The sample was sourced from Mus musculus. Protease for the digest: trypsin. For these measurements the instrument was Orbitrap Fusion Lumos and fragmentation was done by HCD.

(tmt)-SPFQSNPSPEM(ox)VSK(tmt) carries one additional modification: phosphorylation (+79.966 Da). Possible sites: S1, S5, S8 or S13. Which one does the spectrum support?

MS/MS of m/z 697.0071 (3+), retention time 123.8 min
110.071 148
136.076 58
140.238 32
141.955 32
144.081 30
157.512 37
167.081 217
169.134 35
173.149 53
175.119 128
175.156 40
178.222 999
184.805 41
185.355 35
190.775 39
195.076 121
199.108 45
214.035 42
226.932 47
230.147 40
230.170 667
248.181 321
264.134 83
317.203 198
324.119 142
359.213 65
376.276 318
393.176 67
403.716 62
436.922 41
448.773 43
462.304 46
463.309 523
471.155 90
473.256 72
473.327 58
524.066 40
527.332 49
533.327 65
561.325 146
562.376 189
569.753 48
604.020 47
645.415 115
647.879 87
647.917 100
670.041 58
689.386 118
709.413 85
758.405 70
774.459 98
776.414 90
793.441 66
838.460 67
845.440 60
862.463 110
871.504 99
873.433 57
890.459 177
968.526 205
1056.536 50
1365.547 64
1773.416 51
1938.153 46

A fit to b5 at 776.414 and b6 at 890.459 is obtained with S8 and not with S5. Putting the modification on S8 matches y2 at 463.309, y3 at 562.376 and y4 at 709.413; putting it on S13 does not. b1 at 317.203, b3 at 561.325 and b6 at 890.459 can be explained by S8 but not by S1. The residue carrying it is S8: (tmt)-SPFQSNPS(ph)PEM(ox)VSK(tmt).

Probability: 99%
Explained peaks:
376.276 y1
463.309 y2
562.376 y3
709.413 y4
838.460 y5
317.203 b1
561.325 b3
689.386 b4
776.414 b5
890.459 b6
645.415 y4-CH4SO
774.459 y5-CH4SO
871.504 y6-CH4SO
758.405 b5-H2O
873.433 b6-NH3
1056.536 b8-H3PO4
533.327 a3
862.463 a6
230.170 cleaved tag